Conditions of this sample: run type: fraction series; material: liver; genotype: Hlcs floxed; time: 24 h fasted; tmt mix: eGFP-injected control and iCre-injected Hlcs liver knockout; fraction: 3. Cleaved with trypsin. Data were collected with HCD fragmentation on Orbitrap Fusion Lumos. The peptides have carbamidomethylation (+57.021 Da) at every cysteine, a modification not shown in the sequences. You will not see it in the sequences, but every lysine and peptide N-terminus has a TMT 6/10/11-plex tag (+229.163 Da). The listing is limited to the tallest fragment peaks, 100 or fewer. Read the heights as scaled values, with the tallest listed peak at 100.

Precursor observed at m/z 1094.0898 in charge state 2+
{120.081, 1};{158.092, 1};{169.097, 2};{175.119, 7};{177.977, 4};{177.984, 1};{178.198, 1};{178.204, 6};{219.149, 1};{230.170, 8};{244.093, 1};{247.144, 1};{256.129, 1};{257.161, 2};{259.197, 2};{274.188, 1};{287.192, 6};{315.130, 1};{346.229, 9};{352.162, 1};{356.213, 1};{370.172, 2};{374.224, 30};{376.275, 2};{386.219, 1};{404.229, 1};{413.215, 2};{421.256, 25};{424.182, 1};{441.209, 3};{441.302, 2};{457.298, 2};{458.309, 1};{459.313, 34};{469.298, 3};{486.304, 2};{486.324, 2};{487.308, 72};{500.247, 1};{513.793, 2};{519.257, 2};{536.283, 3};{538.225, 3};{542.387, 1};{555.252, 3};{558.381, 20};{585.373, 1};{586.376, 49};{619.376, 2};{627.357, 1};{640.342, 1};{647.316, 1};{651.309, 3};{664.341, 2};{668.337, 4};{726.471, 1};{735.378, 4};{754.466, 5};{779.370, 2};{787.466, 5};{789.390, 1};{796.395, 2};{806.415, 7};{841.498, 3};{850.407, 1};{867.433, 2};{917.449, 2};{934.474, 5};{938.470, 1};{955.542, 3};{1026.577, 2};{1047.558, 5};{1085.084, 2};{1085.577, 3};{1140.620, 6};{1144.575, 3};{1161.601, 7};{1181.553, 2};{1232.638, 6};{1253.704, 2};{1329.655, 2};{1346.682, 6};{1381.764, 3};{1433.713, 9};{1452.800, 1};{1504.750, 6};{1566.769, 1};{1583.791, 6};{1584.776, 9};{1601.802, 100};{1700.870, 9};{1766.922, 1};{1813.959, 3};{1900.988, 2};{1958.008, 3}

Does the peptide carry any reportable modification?
No, none.

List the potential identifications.
GSLVPASNANLQAAQDFVR [high]

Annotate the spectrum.
1601.802 y15; 487.308 b3; 586.376 b4; 459.313 a3; 374.224 b2; 421.256 y3; 558.381 a4; 1433.713 y13; 1700.870 y16; 1584.776 y15-NH3; 346.229 a2; 230.170 whole tag; 175.119 y1; 806.415 y7; 1161.601 y10; 1346.682 y12; 1504.750 y14; 1232.638 y11; 287.192 b1; 1583.791 y15-H2O; 1140.620 b10; 934.474 y8; 1047.558 y9; 754.466 b6; 735.378 y6; 555.252 int(PASNAN); 469.298 b3-H2O; 1144.575 y10-NH3; 1085.577 parent-NH3²⁺; 536.283 y4; 955.542 b8; 1813.959 y17; 841.498 b7; 1381.764 b12; 441.209 int(PASNA); 1253.704 b11; 1329.655 y12-NH3; 1900.988 y18; 1026.577 b9; 664.341 y5; 519.257 y4-NH3; 917.449 y8-NH3; 257.161 y2-NH3; 259.197 a1; 1085.084 parent-H2O²⁺; 413.215 int(NANL); 370.172 int(PASN); 169.097 int(PA); 726.471 a6; 647.316 y5-NH3; 315.130 int(AQD); 356.213 b2-H2O; 1766.922 b16; 1452.800 b13; 158.092 y1-NH3; 244.093 int(QD); 219.149 int(FV-CO); 256.129 int(PAS); 247.144 int(FV); 120.081 Imm-F; 274.188 y2; 789.390 y7-NH3; 404.229 y3-NH3